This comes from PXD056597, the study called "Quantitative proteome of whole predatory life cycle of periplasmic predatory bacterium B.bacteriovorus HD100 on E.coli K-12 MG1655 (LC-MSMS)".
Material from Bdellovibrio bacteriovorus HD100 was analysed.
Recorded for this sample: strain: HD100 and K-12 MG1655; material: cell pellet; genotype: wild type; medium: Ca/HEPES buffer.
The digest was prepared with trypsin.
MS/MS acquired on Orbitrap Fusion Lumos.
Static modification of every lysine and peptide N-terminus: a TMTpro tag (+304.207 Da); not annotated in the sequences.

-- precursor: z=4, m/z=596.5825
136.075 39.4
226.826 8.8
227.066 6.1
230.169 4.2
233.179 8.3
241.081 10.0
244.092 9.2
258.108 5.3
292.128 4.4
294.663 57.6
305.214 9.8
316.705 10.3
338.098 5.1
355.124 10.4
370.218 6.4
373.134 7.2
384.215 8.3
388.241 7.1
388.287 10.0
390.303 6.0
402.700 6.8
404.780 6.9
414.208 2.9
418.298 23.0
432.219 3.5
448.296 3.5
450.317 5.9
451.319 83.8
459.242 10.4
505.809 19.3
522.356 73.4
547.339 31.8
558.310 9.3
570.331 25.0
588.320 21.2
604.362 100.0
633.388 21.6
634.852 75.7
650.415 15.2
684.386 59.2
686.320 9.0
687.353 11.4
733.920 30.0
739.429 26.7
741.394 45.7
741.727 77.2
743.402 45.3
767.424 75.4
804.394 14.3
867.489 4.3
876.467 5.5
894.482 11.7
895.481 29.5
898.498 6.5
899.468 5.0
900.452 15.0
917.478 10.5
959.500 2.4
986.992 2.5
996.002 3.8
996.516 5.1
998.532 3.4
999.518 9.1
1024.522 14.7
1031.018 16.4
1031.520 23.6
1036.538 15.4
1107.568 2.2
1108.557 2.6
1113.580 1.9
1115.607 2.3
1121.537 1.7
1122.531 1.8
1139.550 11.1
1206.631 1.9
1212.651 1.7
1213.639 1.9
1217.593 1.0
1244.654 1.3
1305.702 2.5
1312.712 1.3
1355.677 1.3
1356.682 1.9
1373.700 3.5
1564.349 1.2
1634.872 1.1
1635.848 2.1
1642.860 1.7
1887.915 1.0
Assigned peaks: 258.108: internal-AEG | 294.663: y5^2 | 305.214: intact tag | 373.134: internal-DAEG | 388.241: y3 | 402.700: y7^2 | 404.780: b2^2 | 414.208: internal-AEGR | 448.296: b3^2 | 459.242: y8^2 | 505.809: b4^2 | 558.310: y10^2 | 570.331: b5^2 | 588.320: y5 | 634.852: b6^2 | 684.386: b7^2 | 686.320: y6-NH3 | 687.353: y12^2 | 733.920: b8^2 | 804.394: y7 | 898.498: b11^2 | 899.468: y8-H2O | 900.452: y8-NH3 | 917.478: y8 | 998.532: b13^2 | 999.518: y9-NH3 | 1115.607: y10 | 1244.654: y11 | 1355.677: y12-H2O | 1356.682: y12-NH3 | 1373.700: y12
Likeliest peptide: AKSDEEVVLTDAEGRR (prob. 0.99)
Formula: C88[13C]14H173N25[15N]4O35 | Calculated mass: 2382.3000 Da | Backbone bonds with an ion: 10 of 15 | From protein: Uncharacterized protein (Bd2092, Q6MLC1) | Protein's organism: Bdellovibrio bacteriovorus | Measured neutral mass: 2382.301 Da
Likely co-fragmented peptide: LEGYQEDQAK (3+, m/z 596.99): 451.319: y1 | 522.356: y2 | 547.339: b2 | 604.362: b3 | 650.415: y3 | 767.424: b4 | 894.482: y5 | 895.481: b5 | 1024.522: b6 | 1139.550: b7